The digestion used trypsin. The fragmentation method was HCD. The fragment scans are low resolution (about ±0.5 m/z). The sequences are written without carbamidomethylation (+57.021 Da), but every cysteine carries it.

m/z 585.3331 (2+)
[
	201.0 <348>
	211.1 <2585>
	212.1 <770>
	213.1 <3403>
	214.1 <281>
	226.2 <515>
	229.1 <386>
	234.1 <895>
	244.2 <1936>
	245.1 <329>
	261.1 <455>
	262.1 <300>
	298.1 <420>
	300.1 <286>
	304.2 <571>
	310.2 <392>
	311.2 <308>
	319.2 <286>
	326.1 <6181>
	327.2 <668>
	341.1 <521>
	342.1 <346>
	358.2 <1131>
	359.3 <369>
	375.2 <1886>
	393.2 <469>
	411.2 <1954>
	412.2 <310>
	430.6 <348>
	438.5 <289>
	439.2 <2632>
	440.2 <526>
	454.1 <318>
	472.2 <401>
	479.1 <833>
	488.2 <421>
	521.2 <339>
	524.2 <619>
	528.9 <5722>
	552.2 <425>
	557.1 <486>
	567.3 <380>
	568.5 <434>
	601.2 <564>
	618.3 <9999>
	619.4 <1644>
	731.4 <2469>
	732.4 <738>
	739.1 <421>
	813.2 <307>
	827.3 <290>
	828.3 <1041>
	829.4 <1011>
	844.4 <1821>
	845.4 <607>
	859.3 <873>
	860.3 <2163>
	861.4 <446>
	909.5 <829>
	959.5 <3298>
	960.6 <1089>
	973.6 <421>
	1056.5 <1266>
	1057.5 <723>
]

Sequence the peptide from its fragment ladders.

A precursor at m/z 585.3331 with charge 2+ means a neutral mass of 1168.652 Da.

Beginning at water plus a proton (19.018), read the y ions from the C-terminus:
y2 244.2: +225.2 = possibly K/Q + P
y3 358.2: +114.0 = N
y4 521.2: +163.0 = Y
y5 618.3: +97.1 = P
y6 731.4: +113.1 = L/I
y7 844.4: +113.0 = L/I
y8 959.5: +115.1 = D
y9 1056.5: +97.0 = P
Subtracting the last y ion from MH+: 113.2 = L/I

b series from the N-terminal end, starting value H+ (1.007):
b2 211.1: +210.1 = possibly L/I + P
b3 326.1: +115.0 = D
b4 439.2: +113.1 = L/I
b5 552.2: +113.0 = L/I

These steps get as far as LPDLLPYN[225.2 Da], leaving the gaps open. I and L are not distinguished.

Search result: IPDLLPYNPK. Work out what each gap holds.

225.2 = PK (calculated 225.148)
The whole peptide comes to 1168.649 Da, against 1168.652 measured.

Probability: 0.99
Fragment assignments:
ion	m/z
b2	211.1
y2-H2O	226.2
y2	244.2
a3	298.1
b3	326.1
y3-NH3	341.1
y3	358.2
y3 iso1	359.3
a4	411.2
b4	439.2
b4 iso1	440.2
y4	521.2
a5	524.2
y9²⁺	528.9
b5	552.2
y5-NH3	601.2
y5	618.3
y5 iso1	619.4
y6	731.4
y6 iso1	732.4
y7	844.4
y7 iso1	845.4
b8-NH3	909.5
y8	959.5
y8 iso1	960.6
y9	1056.5
y9 iso1	1057.5